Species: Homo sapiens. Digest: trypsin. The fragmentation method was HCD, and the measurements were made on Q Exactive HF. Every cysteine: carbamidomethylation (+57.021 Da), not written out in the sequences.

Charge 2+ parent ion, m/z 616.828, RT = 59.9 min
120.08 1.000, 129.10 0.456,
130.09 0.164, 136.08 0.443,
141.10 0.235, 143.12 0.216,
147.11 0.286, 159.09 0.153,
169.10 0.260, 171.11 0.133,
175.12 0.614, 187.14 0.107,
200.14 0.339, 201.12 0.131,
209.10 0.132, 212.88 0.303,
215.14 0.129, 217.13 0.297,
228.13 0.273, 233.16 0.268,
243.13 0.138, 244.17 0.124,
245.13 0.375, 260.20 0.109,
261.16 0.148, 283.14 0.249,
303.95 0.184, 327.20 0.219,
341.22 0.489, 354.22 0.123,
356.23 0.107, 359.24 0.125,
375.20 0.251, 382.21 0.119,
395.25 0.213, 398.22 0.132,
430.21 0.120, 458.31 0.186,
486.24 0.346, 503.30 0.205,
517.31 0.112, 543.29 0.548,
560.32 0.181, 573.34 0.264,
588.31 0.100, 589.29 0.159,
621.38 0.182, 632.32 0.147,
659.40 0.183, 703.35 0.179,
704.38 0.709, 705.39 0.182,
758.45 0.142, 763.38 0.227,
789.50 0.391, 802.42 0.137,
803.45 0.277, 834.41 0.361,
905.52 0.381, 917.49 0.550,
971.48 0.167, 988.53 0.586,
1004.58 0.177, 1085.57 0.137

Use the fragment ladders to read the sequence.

Taking the precursor at m/z 616.828 with its charge of 2+, we get a neutral mass of 1231.641 Da.

Beginning at water plus a proton (19.018), read the y ions from the C-terminus:
y1 175.12: +156.10 = R
y3 359.24: +184.12 = a gap consistent with A + L/I
y4 458.31: +99.07 = V
y5 573.34: +115.03 = D
y6 704.38: +131.04 = M
y7 803.45: +99.07 = V
y8 917.49: +114.04 = N
y9 988.53: +71.04 = A
y10 1085.57: +97.04 = P
Gap from the last y ion to MH+: 147.08 = F

Reading from the N-terminal end, the b series starts at a proton (1.007):
b2 245.13: +244.12 = a gap consistent with F + P, or L/I + M
b4 430.21: +185.08 = a gap consistent with A + N, or G + Q

These singly charged ions give only part of the sequence: FPANVMDV[184.12]R.

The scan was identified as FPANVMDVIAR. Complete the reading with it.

IA weighs 184.121, for the gap of 184.12.
Peptide mass: 1231.638 Da (calculated).

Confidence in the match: 0.99
Assignments: 175.12 = y1 +R; 359.24 = y3 +IA; 458.31 = y4 +V; 573.34 = y5 +D; 704.38 = y6 +M; 803.45 = y7 +V; 917.49 = y8 +N; 988.53 = y9 +A; 1085.57 = y10 +P; 543.29 = y10^2; 245.13 = b2 +FP; 430.21 = b4 +AN; 217.13 = a2; 283.14 = int. PAN; 382.21 = int. PANV; 120.08 = immonium F